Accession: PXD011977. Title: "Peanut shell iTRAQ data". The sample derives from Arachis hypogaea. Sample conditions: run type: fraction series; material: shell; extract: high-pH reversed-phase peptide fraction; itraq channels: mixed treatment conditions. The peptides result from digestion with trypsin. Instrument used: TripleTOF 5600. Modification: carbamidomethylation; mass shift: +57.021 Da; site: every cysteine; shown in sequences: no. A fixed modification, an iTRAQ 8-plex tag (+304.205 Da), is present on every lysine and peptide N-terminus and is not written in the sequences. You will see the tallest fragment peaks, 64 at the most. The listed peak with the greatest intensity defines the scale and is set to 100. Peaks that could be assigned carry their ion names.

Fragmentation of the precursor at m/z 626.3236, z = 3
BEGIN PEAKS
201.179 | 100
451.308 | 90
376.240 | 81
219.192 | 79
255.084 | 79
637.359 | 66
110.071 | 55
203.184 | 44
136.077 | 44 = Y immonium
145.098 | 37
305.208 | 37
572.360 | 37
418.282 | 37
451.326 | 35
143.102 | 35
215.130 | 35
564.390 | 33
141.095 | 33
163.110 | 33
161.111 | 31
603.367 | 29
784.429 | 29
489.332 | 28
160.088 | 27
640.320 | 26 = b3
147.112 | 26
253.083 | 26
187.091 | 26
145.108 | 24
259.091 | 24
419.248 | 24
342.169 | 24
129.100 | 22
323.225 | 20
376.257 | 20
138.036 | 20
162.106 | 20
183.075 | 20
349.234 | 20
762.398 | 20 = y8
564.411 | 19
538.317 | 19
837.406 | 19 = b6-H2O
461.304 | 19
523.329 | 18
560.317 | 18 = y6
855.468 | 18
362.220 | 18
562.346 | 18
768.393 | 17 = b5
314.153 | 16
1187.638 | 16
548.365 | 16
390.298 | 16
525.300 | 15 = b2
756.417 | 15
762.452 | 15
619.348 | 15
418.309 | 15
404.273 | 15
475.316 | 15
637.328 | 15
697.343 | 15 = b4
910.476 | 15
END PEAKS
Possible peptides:
1) YGN(deam)GASIFTTSGVAAR | weak, 50%
2) anything else | weak, 50%
Neutral mass: 1875.949 Da